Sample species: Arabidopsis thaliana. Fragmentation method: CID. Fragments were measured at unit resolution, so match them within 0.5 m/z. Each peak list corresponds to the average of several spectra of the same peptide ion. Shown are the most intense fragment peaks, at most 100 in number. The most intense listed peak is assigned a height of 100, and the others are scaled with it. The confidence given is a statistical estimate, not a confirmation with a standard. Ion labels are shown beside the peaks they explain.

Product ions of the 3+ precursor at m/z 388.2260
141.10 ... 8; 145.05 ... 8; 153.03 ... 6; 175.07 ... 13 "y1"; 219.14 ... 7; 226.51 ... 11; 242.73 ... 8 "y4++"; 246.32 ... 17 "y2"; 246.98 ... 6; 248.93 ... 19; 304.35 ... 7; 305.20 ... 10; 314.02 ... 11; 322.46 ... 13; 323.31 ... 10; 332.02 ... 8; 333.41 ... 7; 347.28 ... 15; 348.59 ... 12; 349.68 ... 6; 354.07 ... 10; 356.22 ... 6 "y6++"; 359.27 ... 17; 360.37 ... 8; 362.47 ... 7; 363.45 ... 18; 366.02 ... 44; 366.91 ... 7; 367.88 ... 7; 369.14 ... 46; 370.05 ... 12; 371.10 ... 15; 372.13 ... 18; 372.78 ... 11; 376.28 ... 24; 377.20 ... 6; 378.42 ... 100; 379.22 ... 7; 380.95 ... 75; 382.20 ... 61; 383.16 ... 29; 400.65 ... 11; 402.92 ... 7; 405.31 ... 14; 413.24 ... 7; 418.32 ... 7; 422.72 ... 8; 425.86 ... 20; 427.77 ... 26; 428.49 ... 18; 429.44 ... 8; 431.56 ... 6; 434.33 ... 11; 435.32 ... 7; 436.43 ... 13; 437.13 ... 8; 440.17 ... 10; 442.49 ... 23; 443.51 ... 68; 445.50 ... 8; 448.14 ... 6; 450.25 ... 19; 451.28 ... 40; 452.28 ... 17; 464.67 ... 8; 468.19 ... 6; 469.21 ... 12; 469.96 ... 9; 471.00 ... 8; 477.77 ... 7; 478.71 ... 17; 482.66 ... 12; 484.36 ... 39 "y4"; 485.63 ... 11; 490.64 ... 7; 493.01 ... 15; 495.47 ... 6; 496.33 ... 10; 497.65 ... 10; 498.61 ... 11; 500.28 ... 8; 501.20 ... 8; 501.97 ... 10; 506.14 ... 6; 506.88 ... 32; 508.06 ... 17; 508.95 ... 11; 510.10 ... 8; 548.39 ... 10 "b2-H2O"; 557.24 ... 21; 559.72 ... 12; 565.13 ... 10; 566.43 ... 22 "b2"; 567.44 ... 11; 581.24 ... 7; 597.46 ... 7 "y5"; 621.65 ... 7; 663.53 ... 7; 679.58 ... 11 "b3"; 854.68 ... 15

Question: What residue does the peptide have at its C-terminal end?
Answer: That is arginine (R).

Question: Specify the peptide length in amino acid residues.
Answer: 7 residues in total.

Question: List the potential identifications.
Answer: [+304.2054]-FNLTHAR 98%